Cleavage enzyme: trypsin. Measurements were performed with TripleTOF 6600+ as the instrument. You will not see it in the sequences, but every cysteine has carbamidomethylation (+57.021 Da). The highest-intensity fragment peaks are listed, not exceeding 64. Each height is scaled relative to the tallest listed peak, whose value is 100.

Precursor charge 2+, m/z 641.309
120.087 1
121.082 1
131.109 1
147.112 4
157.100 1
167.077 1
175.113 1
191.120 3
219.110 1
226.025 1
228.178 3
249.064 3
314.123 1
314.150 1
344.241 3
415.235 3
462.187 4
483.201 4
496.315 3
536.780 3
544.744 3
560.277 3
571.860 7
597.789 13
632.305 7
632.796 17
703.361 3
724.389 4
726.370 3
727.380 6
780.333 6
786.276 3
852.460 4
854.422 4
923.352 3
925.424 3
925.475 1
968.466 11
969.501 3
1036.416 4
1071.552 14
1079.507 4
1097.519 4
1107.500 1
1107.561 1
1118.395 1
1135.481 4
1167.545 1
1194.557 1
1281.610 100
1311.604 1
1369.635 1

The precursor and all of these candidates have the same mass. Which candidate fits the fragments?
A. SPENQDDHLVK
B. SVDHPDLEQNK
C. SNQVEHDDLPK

A = SPENQDDHLVK. b and y ions matched to peaks: 12 for A, 4 for B and 4 for C.

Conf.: high
Peaks accounted for:
  147.112 y1 +K
  496.315 y4 +HLV
  726.370 y6 +DD
  854.422 y7 +Q
  968.466 y8 +N
  1097.519 y9 +E
  1194.557 y10 +P
  597.789 y10++
  786.276 b7
  923.352 b8 +H
  1036.416 b9 +L
  1135.481 b10 +V
  1079.507 y9-H2O
  167.077 b2-H2O
  632.305 p-H2O++
  632.796 p-NH3++